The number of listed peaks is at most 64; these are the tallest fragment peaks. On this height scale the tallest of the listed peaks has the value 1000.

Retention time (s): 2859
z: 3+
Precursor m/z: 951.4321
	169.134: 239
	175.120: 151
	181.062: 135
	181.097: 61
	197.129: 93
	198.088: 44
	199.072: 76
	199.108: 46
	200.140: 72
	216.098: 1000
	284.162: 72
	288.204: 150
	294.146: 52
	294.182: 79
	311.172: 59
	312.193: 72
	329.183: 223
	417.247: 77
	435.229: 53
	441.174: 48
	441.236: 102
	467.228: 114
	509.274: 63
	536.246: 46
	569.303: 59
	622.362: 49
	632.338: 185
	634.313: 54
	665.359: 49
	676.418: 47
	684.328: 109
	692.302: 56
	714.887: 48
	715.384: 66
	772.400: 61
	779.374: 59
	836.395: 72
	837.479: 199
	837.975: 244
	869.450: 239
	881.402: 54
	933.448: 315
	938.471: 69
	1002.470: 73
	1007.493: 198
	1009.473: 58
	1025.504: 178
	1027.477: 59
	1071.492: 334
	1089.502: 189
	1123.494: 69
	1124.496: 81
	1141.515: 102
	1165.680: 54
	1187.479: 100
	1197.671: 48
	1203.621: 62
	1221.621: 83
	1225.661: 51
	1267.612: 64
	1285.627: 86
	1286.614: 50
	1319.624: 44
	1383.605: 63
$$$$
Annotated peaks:
PV-CO internal: 169.134
y1: 175.120
PT-H2O internal: 181.097
PV internal: 197.129
b2-H2O: 198.088
b2-NH3: 199.072
PT internal: 199.108
b2: 216.098
PVS internal: 284.162
y2: 288.204
LPT-H2O internal: 294.182
b3-H2O: 311.172
LPT internal: 312.193
b3: 329.183
y3: 417.247
y8-CH4SO^2: 435.229
PTLE internal: 441.236
y8^2: 467.228
b5-H2O: 509.274
b6-H2O: 622.362
y5: 632.338
y12^2: 692.302
y7-CH4SO: 772.400
y6: 779.374
y7: 836.395
y8-CH4SO: 869.450
y8: 933.448
y9-H3PO4: 1002.470
y10-H3PO4: 1089.502
y10: 1187.479
y12-H3PO4: 1285.627
y12: 1383.605
First choice: SQLPTLEQDGGTQNPVSS[Phospho]PGM[Oxidation]SQELR
Probability: 85%
Lower-ranked matches: other, probability 15%
Formula: C113H187N34O48PS; Calculated mass: 2851.2695 Da; Precursor error: +1.7 ppm; Bonds covered: 11 of 25; From protein: Transcriptional coactivator YAP1 (YAP1, P46937); Precursor neutral mass: 2851.274 Da; Order not shown by the fragments: S1-Q2, P4-N14, P15-V16, S17-S18, S22-Q23

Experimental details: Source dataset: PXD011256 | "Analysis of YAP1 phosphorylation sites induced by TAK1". This sample is of Homo sapiens origin. Sample conditions: strain: HEK293T; material: cells; genotype: Flag-YAP with HA-TAK1 overexpression; extract: anti-Flag immunoprecipitate (YAP). Cleaved with trypsin. Acquisition details: instrument LTQ Orbitrap Elite, fragmentation HCD.